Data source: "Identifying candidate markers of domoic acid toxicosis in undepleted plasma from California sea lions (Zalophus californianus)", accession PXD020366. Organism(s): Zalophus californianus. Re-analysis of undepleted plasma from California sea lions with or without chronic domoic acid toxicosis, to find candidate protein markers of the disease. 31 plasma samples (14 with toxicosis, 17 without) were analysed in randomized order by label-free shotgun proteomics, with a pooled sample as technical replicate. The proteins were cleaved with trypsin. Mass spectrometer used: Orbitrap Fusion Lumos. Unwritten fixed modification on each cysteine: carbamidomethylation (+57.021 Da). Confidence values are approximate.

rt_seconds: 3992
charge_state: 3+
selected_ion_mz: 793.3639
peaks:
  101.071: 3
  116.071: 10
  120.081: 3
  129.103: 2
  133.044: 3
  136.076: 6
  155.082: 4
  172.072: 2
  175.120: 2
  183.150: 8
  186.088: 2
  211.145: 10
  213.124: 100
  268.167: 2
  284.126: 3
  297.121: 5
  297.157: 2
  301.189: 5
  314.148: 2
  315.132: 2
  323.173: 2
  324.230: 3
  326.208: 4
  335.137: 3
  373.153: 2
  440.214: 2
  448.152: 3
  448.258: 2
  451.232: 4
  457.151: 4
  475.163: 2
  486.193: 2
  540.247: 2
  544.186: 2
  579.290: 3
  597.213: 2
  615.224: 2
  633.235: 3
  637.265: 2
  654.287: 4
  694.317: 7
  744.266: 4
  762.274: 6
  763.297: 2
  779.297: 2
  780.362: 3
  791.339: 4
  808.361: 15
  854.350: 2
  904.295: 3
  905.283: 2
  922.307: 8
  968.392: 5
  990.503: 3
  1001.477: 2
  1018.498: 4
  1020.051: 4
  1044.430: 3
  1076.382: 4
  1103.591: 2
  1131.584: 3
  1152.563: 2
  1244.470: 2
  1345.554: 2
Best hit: EGQCSAECPGPAQQDNPLILPP
Chance of being right: 90%
Mods: only the fixed ones | Calculated mass: 2377.0678 Da | Mass error: +0.9 ppm | Intensity explained: 68% | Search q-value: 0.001 | Source protein: Fetuin-B (FETUB, A0A6J2CI66) | Residues: 363-384 | Species: Zalophus californianus
Annotated peaks: 213.124 [y2]; 211.145 [internal PL]; 116.071 [y1]; 183.150 [internal PL-CO]; 922.307 [b8]; 762.274 [b7]; 297.121 [b3-H2O]; 744.266 [b7-H2O]; 155.082 [internal PG]; 654.287 [internal PAQQDN]; 1076.382 [b10]; 457.151 [b4-H2O]; 326.208 [y3]; 451.232 [internal PGPAQ]; 579.290 [internal PGPAQQ]; 904.295 [b8-H2O]; 633.235 [b6]; 324.230 [internal PLI]; 448.152 [internal CSAE]; 133.044 [imm. C(cam)]; 101.071 [imm. Q]; 475.163 [b4]; 323.173 [internal PGPA]; 615.224 [b6-H2O]; 315.132 [b3]; 297.157 [internal PAQ]; 186.088 [internal GQ]; 1244.470 [b12]; 540.247 [internal PAQQD]; 905.283 [b8-NH3]; 544.186 [b5-H2O]; 440.214 [internal DNPL]; 486.193 [internal QQDN]